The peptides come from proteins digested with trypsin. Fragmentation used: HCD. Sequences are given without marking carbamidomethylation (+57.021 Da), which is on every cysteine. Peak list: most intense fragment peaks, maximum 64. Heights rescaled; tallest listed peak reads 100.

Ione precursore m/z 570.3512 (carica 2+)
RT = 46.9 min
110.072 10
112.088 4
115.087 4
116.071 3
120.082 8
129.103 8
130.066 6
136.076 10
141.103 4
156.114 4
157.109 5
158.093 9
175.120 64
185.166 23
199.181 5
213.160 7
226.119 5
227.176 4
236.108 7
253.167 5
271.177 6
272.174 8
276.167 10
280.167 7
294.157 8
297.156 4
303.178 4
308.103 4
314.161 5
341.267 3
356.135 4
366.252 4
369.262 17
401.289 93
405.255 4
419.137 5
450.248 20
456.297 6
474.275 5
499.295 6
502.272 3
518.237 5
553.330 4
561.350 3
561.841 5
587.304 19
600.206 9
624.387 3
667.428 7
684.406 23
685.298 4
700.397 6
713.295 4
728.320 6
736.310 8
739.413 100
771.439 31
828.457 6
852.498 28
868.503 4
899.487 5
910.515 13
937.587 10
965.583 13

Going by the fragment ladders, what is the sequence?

A neutral mass of 1138.688 Da follows from the precursor at m/z 570.3512 with charge 2+.

y ions read from the C-terminal end; the starting point is water plus a proton (19.018):
y1 175.120: +156.102 = R
y3 401.289: +226.169 = tentatively L/I + L/I
y 684.406: +283.117 = a gap, perhaps P + W
y 771.439: +87.033 = S
The gap from the last y ion to the whole peptide (MH+) is 368.26, which corresponds to a stretch of undetermined residues

In the b series, reading runs from the N-terminus and begins at a proton (1.007):
b2 213.160: +212.153 = a gap, perhaps L/I + V
b3 369.262: +156.102 = R
b4 456.297: +87.035 = S
b6 624.387: +168.090 = a gap, perhaps A + P
b7 739.413: +115.026 = D
b8 852.498: +113.085 = L/I
b9 965.583: +113.085 = L/I
Remaining mass between the last b ion and MH+ - H2O: 156.10 = R

Combined: <gap 212.153>RS<gap 168.090>DLLR. These steps give only the mass of each gap. Read L as L or I.

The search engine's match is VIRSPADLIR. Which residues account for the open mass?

VI accounts for the 212.153 gap (calc. 212.152).
PA accounts for the 168.090 gap (calc. 168.090).
Total: 1138.682 Da calculated, 1138.688 Da from the precursor.

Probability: 99%
Ion assignments:
739.413: b7
401.289: y3
175.120: y1
771.439: y7
852.498: b8
185.166: a2
684.406: y6
369.262: b3
910.515: y8-NH3
965.583: b9
937.587: a9
158.093: y1-NH3
213.160: b2
271.177: y2-NH3
499.295: y4-NH3
456.297: b4
199.181: internal LI-CO
561.841: prec-NH3²⁺
157.109: y1-H2O
112.088: imm(R-NH3)
227.176: internal LI
561.350: prec-H2O²⁺
624.387: b6
341.267: a3